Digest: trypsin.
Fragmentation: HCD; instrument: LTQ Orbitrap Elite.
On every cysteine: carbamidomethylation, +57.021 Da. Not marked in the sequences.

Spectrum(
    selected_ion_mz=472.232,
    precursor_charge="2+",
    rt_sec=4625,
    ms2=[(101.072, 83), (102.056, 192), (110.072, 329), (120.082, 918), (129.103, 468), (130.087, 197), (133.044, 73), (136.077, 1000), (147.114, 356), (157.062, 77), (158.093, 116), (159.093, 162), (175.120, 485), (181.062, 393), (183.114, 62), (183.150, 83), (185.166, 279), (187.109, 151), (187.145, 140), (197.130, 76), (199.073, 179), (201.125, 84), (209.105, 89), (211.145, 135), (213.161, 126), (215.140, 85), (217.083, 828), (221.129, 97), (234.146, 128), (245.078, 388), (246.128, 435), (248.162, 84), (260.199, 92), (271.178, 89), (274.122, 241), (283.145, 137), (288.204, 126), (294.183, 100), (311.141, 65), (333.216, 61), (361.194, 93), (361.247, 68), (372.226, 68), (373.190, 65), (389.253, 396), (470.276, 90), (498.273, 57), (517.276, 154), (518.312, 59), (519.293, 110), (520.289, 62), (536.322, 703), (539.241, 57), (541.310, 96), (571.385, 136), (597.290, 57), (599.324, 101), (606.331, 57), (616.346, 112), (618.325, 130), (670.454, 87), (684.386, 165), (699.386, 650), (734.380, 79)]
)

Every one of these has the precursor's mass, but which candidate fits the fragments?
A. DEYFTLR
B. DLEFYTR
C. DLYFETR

A
The b and y ions that match come to 6 for A, 1 for B and 2 for C.

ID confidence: 99%
Explained peaks: 102.056 (immonium E), 120.082 (immonium F), 136.077 (immonium Y), 158.093 (y1-NH3), 175.120 (y1), 187.145 (internal TL-CO), 197.130 (internal TL-H2O), 215.140 (internal TL), 217.083 (a2), 245.078 (b2), 271.178 (y2-NH3), 283.145 (internal YF-CO), 288.204 (y2), 311.141 (internal YF), 372.226 (y3-NH3), 389.253 (y3), 518.312 (y4-H2O), 519.293 (y4-NH3), 536.322 (y4), 699.386 (y5)